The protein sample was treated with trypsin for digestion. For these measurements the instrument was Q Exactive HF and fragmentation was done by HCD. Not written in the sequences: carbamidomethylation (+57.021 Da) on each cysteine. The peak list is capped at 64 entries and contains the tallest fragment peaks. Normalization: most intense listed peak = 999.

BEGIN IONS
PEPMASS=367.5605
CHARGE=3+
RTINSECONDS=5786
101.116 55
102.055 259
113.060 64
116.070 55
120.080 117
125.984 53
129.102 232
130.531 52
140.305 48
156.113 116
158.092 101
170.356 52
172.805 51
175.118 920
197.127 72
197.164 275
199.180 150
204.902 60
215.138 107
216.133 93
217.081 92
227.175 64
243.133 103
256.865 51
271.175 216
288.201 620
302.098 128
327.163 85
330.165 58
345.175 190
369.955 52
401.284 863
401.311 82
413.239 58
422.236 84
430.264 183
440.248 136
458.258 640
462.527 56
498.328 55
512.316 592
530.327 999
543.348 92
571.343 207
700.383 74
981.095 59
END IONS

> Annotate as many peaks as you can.
102.055,Imm-E
158.092,y1-NH3
175.118,y1
199.180,int LL-CO
215.138,int EL-CO
216.133,b2
217.081,int SE
227.175,int LL
243.133,int EL
271.175,y2-NH3
288.201,y2
327.163,b3-H2O
330.165,int SEL
345.175,b3
401.284,y3
430.264,a4
440.248,b4-H2O
458.258,b4
512.316,y4-H2O
530.327,y4
543.348,a5
571.343,b5
700.383,b6

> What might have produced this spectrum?
KSELLELIR - 0.99

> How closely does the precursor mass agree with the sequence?
-0.4 ppm, based on a calculated m/z of 367.5606.

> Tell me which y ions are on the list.
y1, y2, y3 and y4.

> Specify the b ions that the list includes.
b2, b3, b4, b5 and b6.

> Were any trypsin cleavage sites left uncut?
1 missed, following K1.